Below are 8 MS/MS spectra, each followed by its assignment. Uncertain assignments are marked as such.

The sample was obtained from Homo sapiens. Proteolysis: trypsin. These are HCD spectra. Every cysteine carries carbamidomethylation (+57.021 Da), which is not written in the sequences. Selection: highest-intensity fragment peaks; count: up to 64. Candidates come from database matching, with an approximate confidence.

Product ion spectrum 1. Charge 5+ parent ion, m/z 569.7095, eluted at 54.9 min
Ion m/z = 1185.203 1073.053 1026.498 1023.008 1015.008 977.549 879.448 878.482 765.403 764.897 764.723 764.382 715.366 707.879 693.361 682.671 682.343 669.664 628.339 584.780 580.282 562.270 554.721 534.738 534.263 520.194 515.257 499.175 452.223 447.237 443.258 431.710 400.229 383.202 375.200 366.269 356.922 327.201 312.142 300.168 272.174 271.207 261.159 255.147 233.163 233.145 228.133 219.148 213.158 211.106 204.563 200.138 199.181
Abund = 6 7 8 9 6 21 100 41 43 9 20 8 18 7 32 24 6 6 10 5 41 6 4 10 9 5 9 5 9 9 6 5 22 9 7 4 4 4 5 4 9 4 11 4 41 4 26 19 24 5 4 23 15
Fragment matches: y2 +PR (272.174), y3 +Q (400.229), y4 +D (515.257), y5 +I (628.339), y6 +H (765.403), y6++ (383.202), y7 +I (878.482), y8 +V (977.549), y12++ (707.879), y13++ +N (764.897), y18++ (1023.008), y18+++ (682.343), y19+++ +V (715.366), y20+++ +F (764.382), b2 +VL (213.158), y2-NH3 (255.147), int. NLF (375.200), y18+++ isotope (682.671), y20+++ isotope (764.723)
Possible sequences:
* VLINLFVGTDDKNSVNHVIHIDQPR with an M+1 precursor | 0.90
Probable co-eluting peptide: LFWIQYNR (2+, m/z 570.30): b2 (261.159), b3 (447.237), y3 (452.223), y4 (580.282), y5 (693.361), y6 (879.448)

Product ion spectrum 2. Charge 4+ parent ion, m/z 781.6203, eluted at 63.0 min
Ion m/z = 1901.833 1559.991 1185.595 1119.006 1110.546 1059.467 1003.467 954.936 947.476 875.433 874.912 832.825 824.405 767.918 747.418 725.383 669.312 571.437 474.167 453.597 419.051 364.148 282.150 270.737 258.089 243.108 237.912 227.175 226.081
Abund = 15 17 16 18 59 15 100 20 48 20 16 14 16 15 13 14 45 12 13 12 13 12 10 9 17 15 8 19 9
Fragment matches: y8 (947.476), y9 +Y (1110.546), y13++ (824.405), y14++ +T (874.912), y15++ +C (954.936), y16++ +P (1003.467), y16+++ (669.312), b2 +LI (227.175), y17-NH3++ (1059.467), int. QN (243.108), int. PC (258.089), int. TDF (364.148)
Possible sequences:
* LIQNMDATTEPCTDFFKYACGGWLKR with an M+1 precursor | 0.60

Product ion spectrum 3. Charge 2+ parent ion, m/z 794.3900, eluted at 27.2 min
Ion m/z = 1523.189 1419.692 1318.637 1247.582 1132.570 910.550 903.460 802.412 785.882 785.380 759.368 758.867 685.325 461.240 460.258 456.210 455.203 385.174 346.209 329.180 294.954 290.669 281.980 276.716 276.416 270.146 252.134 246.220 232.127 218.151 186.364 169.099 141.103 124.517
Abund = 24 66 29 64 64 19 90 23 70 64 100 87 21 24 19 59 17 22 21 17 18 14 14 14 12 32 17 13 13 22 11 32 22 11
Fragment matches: y2 +AK (218.151), y3 +Q (346.209), y4 +N(deam) (461.240), y7 +QNV (802.412), y8 +T (903.460), y10 +TQ (1132.570), y11 +D (1247.582), y12 +A (1318.637), y13 +T (1419.692), y14++ +P (758.867), b2 +AP (169.099), b3 +T (270.146), b5 +AD (456.210), b7 +TQ (685.325), y3-NH3 (329.180), b3-H2O (252.134), a2 (141.103), precursor-H2O++ (785.380), precursor-NH3++ (785.882), int. PTAD (385.174), y14++ isotope (759.368)
Possible sequences:
* APTADTQTQNVN(deam)QAK | 0.75
* APTADTQTQN(deam)VNQAK | 0.15
Too few site-determining ions to place the modification firmly.

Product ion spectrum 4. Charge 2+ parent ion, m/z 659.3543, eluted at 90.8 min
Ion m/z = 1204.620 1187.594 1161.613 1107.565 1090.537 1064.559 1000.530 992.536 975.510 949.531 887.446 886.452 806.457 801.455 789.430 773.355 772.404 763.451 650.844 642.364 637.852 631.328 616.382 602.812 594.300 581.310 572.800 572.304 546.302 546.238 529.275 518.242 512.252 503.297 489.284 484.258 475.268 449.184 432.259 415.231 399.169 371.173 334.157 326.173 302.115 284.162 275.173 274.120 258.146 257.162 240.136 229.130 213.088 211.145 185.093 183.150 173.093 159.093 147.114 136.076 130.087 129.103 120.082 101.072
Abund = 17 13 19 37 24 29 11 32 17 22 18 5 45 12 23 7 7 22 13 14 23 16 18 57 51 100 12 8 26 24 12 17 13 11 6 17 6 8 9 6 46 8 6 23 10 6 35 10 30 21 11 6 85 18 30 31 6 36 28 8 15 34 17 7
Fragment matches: y1 +K (147.114), y3 +RQ(deam) (432.259), y4 +N (546.302), y6 +FL (806.457), y7 +W (992.536), y8 +D (1107.565), y9 +P (1204.620), y9++ (602.812), b2 +IP (211.145), b3 +D (326.173), b4 +W (512.252), b6 +FL (772.404), b7 +N (886.452), y1-H2O (129.103), y1-NH3 (130.087), y2-H2O (258.146), y3-NH3 (415.231), y4-NH3 (529.275), y5-NH3 (642.364), y6-NH3 (789.430), y7-NH3 (975.510), y8-NH3 (1090.537), y9-NH3 (1187.594), y9-NH3++ (594.300), a2 (183.150), a4 (484.258), precursor-NH3++ (650.844), int. PD-CO (185.093), int. PD (213.088), int. DW-CO (274.120), int. DW (302.115), int. WF (334.157), int. PDW (399.169), int. DWF (449.184), int. PDWF (546.238), imm(F) (120.082), imm(W) (159.093)
Possible sequences:
* IPDWFLNRQ(deam)K | 0.80
* IPDWFLNR(cit)QK | 0.15
Too few site-determining ions to place the modification firmly.

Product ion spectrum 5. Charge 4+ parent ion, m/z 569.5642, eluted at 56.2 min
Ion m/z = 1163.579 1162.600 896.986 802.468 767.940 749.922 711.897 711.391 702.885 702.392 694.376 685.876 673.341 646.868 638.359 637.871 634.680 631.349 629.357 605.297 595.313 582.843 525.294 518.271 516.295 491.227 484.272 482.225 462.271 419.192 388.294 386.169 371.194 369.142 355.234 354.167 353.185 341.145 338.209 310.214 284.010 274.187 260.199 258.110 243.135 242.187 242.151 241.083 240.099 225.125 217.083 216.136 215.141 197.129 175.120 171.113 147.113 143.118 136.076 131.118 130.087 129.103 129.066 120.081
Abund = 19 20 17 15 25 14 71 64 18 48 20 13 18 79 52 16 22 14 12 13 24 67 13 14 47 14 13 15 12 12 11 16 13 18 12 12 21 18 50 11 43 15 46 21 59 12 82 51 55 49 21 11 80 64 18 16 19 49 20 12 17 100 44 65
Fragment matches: y1 +K (147.113), y2 +L (260.199), y3 +K (388.294), y7++ (462.271), y9++ +LQ (582.843), y10++ +Q (646.868), y11++ +E (711.391), y12++ +L (767.940), b2 +EL (243.135), b4 +LQ (484.272), y1-H2O (129.103), y1-NH3 (130.087), y2-H2O (242.187), y10-H2O++ (637.871), y10-NH3++ (638.359), y11-H2O++ (702.392), y11-NH3++ (702.885), b2-H2O (225.125), b3-H2O (338.209), b5-H2O (595.313), a2 (215.141), int. LQE-H2O (353.185), int. LLQ (355.234), int. LQE (371.194), int. QEQ (386.169), imm(Y) (136.076), y11++ isotope (711.897)
Possible sequences:
* ELLQEQLEQLQREYSKLK | 0.99

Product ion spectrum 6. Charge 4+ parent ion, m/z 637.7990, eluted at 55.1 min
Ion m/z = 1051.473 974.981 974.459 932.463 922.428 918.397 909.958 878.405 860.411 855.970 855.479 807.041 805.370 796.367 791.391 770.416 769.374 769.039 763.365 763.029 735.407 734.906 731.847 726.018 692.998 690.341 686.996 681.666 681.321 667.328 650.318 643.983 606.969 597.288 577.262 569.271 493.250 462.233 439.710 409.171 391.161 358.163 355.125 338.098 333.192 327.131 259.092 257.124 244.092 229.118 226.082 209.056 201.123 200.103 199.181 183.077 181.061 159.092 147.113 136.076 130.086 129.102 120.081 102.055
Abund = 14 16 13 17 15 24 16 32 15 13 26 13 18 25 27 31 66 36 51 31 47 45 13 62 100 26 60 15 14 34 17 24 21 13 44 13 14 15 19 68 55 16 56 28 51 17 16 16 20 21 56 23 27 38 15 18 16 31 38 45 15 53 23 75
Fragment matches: y1 +K (147.113), y2 +W (333.192), y3 +E (462.233), y4 +D (577.262), y5 +L (690.341), y6 +T (791.391), y7 +M (922.428), y8 +E (1051.473), y11++ +GPK (667.328), y12++ +E (731.847), y13++ +E (796.367), y14++ +K (860.411), y15++ +V (909.958), y15+++ (606.969), y16++ +E (974.459), y17+++ +E (692.998), y18+++ +V (726.018), y19+++ +E (769.039), y20+++ +N (807.041), b2 +EN (244.092), y1-H2O (129.102), y1-NH3 (130.086), b2-H2O (226.082), b3-H2O (355.125), b14-NH3++ (805.370), a1 (102.055), int. EV-CO (201.123), int. EV (229.118), int. EE (259.092), imm(W) (159.092), y19+++ isotope (769.374)
Possible sequences:
* ENEVEEVKEEGPKEMTLDEWK | 0.99

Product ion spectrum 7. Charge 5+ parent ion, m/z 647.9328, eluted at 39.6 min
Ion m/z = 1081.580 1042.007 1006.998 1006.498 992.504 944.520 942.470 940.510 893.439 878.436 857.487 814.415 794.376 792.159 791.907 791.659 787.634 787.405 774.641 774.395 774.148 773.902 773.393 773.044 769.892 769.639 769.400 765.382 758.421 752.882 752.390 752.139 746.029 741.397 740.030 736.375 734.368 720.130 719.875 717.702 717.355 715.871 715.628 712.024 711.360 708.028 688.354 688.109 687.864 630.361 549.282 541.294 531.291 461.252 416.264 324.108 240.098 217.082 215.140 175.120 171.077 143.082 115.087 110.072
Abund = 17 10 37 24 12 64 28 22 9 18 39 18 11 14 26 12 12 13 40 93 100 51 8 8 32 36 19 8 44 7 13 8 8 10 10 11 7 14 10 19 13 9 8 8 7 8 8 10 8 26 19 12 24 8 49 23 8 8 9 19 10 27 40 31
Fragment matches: y1 +R (175.120), y3 +QL (416.264), y4 +D (531.291), y5 +V (630.361), y6 +Q (758.421), y7 +V (857.487), y8 +S (944.520), y9 +H (1081.580), y9++ (541.294), y18+++ (717.702), b2 +AA (143.082), y6-NH3 (741.397), a2 (115.087), imm(H) (110.072)
Possible sequences:
* AASEQARQLESEREALQQQHSVQVDQLR with an M+1 precursor | 0.90

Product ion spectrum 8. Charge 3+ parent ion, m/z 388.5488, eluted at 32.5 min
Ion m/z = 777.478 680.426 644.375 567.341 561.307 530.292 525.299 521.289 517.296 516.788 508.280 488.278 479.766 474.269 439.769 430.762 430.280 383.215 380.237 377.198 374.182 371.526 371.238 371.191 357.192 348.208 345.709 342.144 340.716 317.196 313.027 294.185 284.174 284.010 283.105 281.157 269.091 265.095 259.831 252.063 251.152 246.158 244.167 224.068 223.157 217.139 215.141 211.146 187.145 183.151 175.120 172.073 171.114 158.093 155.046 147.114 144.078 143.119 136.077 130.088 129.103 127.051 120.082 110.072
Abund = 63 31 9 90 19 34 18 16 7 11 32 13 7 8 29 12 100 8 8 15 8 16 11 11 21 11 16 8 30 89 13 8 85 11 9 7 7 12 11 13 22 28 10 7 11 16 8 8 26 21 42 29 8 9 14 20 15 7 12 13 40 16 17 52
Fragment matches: y1 +R (175.120), y2 +A (246.158), y3 +A (317.196), y4 +I (430.280), y5 +H (567.341), y5++ (284.174), y6 +L (680.426), y6++ (340.716), y7 +P (777.478), y8++ +T (439.769), y10++ +GN (525.299), b2 +NG (172.073), y1-NH3 (158.093), y8-H2O++ (430.762), y9-NH3++ (488.278), y10-NH3++ (516.788), b2-NH3 (155.046), b3-NH3 (269.091), a2 (144.078), int. PL-CO (183.151), int. PL (211.146), int. LH-CO (223.157), int. LH (251.152), int. PLH (348.208), imm(H) (110.072)
Possible sequences:
* NGNTPLHIAAR | 0.99